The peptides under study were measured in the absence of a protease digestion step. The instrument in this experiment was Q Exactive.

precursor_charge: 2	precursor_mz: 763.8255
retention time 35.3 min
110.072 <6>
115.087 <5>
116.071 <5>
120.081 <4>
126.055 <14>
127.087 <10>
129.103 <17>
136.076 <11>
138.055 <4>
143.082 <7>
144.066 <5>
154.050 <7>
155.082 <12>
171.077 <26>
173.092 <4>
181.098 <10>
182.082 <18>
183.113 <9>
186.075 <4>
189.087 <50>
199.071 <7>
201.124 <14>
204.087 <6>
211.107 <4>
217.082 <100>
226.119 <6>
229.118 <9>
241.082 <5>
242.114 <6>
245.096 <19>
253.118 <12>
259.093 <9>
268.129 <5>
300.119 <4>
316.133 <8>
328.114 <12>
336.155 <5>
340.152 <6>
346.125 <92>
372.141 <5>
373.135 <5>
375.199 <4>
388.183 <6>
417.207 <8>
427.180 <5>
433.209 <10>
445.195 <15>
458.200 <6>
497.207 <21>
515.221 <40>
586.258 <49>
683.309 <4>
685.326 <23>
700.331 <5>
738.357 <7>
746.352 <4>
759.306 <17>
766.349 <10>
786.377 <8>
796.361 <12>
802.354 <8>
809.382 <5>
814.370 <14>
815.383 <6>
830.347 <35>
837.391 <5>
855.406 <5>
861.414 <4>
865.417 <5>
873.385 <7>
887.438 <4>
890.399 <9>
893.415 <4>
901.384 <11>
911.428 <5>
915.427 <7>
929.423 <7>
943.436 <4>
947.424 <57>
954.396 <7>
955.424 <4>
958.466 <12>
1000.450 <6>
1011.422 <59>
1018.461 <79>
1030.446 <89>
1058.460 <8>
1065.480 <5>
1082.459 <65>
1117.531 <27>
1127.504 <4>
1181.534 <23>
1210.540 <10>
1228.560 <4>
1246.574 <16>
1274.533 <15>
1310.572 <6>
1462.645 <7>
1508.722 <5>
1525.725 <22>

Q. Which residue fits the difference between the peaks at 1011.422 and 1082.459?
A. The difference is 71.037, which corresponds to alanine (A), residue mass 71.037.

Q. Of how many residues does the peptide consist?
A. It contains 14 residues.

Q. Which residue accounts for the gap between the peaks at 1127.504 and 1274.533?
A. The peaks are 147.029 apart, matching methionine (M) with oxidation with residue mass 147.035.

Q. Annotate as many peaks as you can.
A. y1 (182.08) | y2 (253.12) | y4 (497.21) | y8 (954.40) | y9 (1011.42) | y10 (1082.46) | y11 (1181.53) | y12 (1310.57) | b2 (217.08) | b3 (346.13) | b4 (445.20) | b8 (786.38) | b9 (915.43) | b10 (1030.45) | b11 (1127.50) | b12 (1274.53) | y3-CH4SO (336.16) | y4-CH4SO (433.21) | y8-CH4SO (890.40) | y9-CH4SO (947.42) | y10-CH4SO (1018.46) | y11-CH4SO (1117.53) | y12-CH4SO (1246.57) | b2-H2O (199.07) | b3-H2O (328.11) | b4-H2O (427.18) | b12-CH4SO (1210.54) | a2 (189.09) | int(EV-CO) (201.12) | int(EV-H2O) (211.11) | int(EV) (229.12) | int(EE-H2O) (241.08) | int(PM[Oxidation]) (245.10) | int(EE) (259.09) | int(PM[Oxidation]A) (316.13) | int(GRED) (458.20) | imm Y (136.08)

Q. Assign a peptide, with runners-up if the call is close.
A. SEEVAGGREDPM[Oxidation]AY
Conf.: near certain, 99%